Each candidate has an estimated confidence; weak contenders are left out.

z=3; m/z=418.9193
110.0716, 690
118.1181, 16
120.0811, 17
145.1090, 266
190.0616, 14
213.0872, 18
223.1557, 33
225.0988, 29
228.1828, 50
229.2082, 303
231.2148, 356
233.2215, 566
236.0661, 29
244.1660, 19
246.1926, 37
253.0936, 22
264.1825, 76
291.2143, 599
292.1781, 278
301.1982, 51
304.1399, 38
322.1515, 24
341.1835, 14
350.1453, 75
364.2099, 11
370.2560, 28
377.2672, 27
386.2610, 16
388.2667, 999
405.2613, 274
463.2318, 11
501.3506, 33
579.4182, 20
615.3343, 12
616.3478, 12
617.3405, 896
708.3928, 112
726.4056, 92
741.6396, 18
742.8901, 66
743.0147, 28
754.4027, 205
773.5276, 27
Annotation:
291.2143	y1
388.2667	y2
501.3506	y3
292.1781	b1
405.2613	b2
617.3405	b4
754.4027	b5
370.2560	y2-H2O
264.1825	a1
377.2672	a2
726.4056	a5
213.0872	internal-PD
225.0988	internal-DH-CO
253.0936	internal-DH
350.1453	internal-PDH
463.2318	internal-LPDH
110.0716	imm. H
120.0811	imm. F
145.1090	intact tag
Leading candidate: (itraq4)-FLPDHLPK(itraq4)
Confidence: almost certain
Share of listed intensity explained: 71%
Backbone bonds with an ion: 6 of 7
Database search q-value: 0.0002

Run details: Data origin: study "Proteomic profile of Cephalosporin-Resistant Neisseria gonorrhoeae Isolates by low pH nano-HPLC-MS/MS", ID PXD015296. Sample source (organism): Neisseria gonorrhoeae. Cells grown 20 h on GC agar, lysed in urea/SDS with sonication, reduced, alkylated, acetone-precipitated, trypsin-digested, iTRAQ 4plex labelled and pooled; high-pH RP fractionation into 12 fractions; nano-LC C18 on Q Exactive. Sample details: material: cells; medium: GC agar; time: 20 h growth; extract: whole-cell lysate, tryptic peptides; itraq channels: reference strain ATCC 49226 (114) and three cephalosporin-resistant clinical isolates (115, 116, 117). Enzymatic digestion was performed using trypsin. These spectra were measured on Q Exactive.